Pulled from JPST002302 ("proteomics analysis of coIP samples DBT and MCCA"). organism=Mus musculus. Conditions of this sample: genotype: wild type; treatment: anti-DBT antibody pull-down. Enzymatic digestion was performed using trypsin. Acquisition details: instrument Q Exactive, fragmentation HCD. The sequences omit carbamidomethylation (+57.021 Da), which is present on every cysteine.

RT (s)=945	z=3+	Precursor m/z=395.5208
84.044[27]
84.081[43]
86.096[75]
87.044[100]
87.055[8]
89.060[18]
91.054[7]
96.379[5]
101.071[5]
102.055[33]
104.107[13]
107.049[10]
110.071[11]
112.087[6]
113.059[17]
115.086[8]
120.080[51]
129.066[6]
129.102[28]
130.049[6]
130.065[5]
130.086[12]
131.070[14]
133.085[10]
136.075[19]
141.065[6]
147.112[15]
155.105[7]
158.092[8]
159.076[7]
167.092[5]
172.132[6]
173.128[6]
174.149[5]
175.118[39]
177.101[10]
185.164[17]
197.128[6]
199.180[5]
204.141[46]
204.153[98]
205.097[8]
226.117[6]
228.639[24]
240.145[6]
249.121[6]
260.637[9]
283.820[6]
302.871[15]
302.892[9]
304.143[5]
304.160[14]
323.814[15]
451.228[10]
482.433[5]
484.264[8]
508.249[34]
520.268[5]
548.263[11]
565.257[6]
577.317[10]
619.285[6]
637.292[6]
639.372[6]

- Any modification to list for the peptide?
  Yes, the peptide has oxidation on M1 and deamidation on Q8.

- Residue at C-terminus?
  Arginine (R)

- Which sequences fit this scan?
  #1 M(+15.99)RPFEGFQ(+0.98)R | 0.99

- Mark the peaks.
  120.080 is imm F, 175.118 is y1+, 508.249 is y4+, 102.055 is imm E, 84.044 is imm E-H2O, 304.160 is y2+, 548.263 is b4+, 451.228 is y3+, 158.092 is y1-NH3+, 484.264 is b4-CH4SO+, 619.285 is y5-H2O+, 112.087 is imm R-NH3, 637.292 is y5+, 240.145 is b2-CH4SO+, 226.117 is y3++, 520.268 is a4+, 304.143 is b2+

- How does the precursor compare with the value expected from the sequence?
  Theory gives m/z 395.5221; the error is then -3.3 ppm.

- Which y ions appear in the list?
  y1, y2, y3, y4 and y5.

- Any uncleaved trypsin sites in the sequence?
  None were missed.

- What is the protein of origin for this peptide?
  Heterogeneous nuclear ribonucleoprotein U-like protein 1 (Hnrnpul1, Q8VDM6), residues 519 to 527.